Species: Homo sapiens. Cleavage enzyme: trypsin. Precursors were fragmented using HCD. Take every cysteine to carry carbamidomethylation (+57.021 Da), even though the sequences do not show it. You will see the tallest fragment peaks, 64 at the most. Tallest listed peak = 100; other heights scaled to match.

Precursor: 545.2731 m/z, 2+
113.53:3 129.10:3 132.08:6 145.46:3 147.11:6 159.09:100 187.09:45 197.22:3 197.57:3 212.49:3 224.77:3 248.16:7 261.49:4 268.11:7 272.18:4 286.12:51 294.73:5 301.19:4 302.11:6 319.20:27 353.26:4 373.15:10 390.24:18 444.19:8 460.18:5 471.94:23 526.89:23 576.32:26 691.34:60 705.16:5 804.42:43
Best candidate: (+42.01)-GWIDWAATK
Est. probability: 0.99
Elemental formula: C52H72N12O14 | Theoretical neutral mass: 1088.5291 Da | Cleavages seen: 7 of 8 | From protein: Protein NDRG4 (NDRG4, Q9ULP0) | Position in protein: 145-153 | Taxon: Homo sapiens | Order taken from the database: G1-W2
Marked peaks: immonium W = 159.09; y6 = 691.34; b2 = 286.12; y7 = 804.42; y3 = 319.20; y5 = 576.32; y4 = 390.24; int DWA = 373.15; int DWAA = 444.19; y2 = 248.16; b2-H2O = 268.11; y1 = 147.11; int DW = 302.11; y3-H2O = 301.19; y1-H2O = 129.10